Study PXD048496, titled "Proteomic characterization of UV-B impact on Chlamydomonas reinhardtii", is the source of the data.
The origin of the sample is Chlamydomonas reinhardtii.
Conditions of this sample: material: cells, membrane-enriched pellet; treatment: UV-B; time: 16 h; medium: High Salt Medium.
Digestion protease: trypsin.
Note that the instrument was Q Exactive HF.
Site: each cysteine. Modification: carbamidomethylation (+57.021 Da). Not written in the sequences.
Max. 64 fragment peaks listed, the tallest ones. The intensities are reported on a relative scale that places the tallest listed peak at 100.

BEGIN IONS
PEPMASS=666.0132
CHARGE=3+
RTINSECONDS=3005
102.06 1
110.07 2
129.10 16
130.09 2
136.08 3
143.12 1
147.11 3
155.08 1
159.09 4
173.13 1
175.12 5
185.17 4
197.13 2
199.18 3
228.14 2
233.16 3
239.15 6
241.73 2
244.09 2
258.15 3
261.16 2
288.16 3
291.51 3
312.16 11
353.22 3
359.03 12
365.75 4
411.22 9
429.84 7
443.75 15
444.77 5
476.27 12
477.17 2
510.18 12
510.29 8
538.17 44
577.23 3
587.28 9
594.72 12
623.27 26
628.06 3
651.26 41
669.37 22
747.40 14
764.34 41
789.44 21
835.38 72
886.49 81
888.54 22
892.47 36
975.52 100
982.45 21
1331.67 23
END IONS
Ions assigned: immonium E at 102.06 | immonium H at 110.07 | y(1)-H2O at 129.10 | y(1)-NH3 at 130.09 | y(1) at 147.11 | y(2)-H2O at 258.15 | int PDV at 312.16 | int PDVV at 411.22 | y(8)++ at 443.75 | y(4) at 476.27 | a(4) at 510.18 | int PDVVV at 510.29 | b(4) at 538.17 | b(5) at 651.26 | b(6) at 764.34 | y(7) at 789.44 | b(7) at 835.38 | y(8) at 886.49 | b(8) at 982.45
Candidates, best first:
1. [-17.0265]-QCEHILAFKPDVVVTEK (0.99)
Mods: cyclisation to pyroglutamate on the N-terminus | Chemical formula: C90H142N22O27S | Theoretical neutral mass: 1995.0135 Da | Error: +2.1 ppm | Share of listed intensity explained: 54% | Bond coverage: 9 of 16 | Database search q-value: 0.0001 | Protein's organism: Chlamydomonas reinhardtii | Residues whose order the peaks leave open: Q1-H4, D11-V13, V14-E16